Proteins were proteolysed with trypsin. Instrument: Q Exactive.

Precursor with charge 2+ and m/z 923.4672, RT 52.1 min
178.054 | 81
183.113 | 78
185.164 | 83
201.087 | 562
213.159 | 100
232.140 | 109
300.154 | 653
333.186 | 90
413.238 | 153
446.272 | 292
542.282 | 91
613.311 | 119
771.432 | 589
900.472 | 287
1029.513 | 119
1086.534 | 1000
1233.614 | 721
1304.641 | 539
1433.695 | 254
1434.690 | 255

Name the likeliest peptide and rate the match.
1) AEVLEAFGEEPLDLTGR	99%

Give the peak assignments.
y2 = 232.140, y3 = 333.186, y4 = 446.272, y7 = 771.432, y8 = 900.472, y9 = 1029.513, y10 = 1086.534, y11 = 1233.614, y12 = 1304.641, y13 = 1433.695, b2 = 201.087, b3 = 300.154, b4 = 413.238, b5 = 542.282, b6 = 613.311, internal VL-CO = 185.164, internal VL = 213.159, y13 13C = 1434.690

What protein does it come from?
6-deoxyerythronolide-B synthase (RAM_03165, A0A9R0NR65), residues 1211 to 1227.

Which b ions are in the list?
b2, b3, b4, b5 and b6.